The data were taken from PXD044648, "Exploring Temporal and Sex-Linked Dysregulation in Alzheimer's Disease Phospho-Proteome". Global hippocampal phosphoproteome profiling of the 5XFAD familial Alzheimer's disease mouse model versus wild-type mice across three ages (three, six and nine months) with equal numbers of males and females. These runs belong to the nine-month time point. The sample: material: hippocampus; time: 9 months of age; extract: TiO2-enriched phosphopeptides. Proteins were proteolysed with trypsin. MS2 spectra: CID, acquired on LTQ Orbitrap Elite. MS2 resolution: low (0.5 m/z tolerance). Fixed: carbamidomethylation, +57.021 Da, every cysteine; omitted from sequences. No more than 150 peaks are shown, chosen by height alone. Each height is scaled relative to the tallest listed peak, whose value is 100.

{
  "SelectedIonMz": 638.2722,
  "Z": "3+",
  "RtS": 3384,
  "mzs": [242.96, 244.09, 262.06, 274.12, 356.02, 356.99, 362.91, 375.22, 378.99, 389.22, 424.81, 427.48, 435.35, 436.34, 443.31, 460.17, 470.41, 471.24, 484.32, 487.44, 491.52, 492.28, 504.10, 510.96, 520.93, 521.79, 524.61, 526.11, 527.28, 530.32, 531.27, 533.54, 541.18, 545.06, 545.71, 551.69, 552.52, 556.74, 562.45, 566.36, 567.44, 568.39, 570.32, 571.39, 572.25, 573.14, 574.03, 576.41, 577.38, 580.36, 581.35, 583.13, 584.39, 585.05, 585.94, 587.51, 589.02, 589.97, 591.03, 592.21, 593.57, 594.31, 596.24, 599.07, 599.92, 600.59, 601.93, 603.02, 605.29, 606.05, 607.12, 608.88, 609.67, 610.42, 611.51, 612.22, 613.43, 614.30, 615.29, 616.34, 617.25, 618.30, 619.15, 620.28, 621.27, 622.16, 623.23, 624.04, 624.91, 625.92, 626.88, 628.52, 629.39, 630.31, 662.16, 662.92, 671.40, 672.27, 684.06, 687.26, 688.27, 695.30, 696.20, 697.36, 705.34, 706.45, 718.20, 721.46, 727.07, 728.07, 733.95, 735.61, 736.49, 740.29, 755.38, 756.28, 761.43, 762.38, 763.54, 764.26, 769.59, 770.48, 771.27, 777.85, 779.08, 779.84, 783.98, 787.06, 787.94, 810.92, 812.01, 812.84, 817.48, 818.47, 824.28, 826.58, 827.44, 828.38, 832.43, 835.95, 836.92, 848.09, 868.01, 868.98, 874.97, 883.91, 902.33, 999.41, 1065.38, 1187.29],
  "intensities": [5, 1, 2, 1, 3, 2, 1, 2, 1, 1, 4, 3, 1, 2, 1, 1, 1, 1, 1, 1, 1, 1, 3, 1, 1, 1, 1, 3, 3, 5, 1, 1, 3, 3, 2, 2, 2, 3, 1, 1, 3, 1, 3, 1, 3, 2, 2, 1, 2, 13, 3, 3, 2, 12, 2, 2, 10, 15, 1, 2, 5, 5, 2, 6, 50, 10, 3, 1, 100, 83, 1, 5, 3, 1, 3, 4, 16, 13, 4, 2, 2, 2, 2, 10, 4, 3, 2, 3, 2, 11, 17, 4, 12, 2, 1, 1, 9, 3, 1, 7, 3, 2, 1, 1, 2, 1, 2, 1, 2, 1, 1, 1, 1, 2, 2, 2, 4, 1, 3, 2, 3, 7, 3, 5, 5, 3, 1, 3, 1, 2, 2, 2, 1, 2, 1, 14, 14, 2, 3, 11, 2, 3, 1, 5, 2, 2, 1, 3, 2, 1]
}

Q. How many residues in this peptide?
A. Residues: 16.

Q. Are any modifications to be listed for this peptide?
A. Yes, the peptide has phosphorylation on S7.

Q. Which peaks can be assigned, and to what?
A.
375.22,y3
761.43,y6
530.32,y9++
671.40,y11++
835.95,y14++
572.25,b5
687.26,b6
826.58,b14++
573.14,b5 13C
688.27,b6 13C
762.38,y6 13C

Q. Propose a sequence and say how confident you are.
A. LELSEDS(+79.97)PNSEQELDK (confidence 98%)

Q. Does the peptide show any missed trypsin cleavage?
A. It has none.

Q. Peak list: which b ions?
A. b5, b6 and b14.

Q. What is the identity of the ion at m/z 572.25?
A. The peak at m/z 572.25 is assigned to b5, which represents the first 5 residues (LELSE), charge 1+.

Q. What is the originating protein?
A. Sickle tail protein (Skt, A2AQ25), residues 1029 to 1044; it is shared, with other genes numbering 1.